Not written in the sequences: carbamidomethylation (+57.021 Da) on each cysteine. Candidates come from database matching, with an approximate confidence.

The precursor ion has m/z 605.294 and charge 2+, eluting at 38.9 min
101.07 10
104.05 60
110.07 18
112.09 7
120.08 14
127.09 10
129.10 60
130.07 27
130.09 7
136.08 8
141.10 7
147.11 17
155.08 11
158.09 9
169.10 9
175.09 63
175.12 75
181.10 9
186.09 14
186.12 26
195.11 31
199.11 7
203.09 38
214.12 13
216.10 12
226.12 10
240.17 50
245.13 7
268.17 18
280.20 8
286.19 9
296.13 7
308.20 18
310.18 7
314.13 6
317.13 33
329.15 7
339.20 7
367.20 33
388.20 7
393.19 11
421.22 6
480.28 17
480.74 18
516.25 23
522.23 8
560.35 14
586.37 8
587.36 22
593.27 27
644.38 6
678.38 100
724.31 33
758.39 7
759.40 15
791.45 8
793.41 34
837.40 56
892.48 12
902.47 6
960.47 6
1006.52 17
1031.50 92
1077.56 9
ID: MANVDPTIGYK at M+1
Confidence: 0.85
Next best: another sequence or form 0.15
Mods: none | Formula: C53H85N13O17S | Protein match: Short/branched chain specific acyl-CoA dehydrogenase, mitochondrial (ACADSB, P45954) | Stretches of unproven order: P6-T7
Ions assigned: 147.11 y1, 310.18 y2, 367.20 y3, 480.28 y4, 678.38 y6, 793.41 y7, 892.48 y8, 1006.52 y9, 1077.56 y10, 203.09 b2, 317.13 b3, 129.10 y1-H2O, 130.09 y1-NH3, 388.20 y7-H2O++, 175.09 a2, 296.13 internal DPT-H2O, 314.13 internal DPT, 329.15 internal NVD, 104.05 imm M, 136.08 imm Y

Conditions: Sample: Homo sapiens. Fragmentation used: HCD.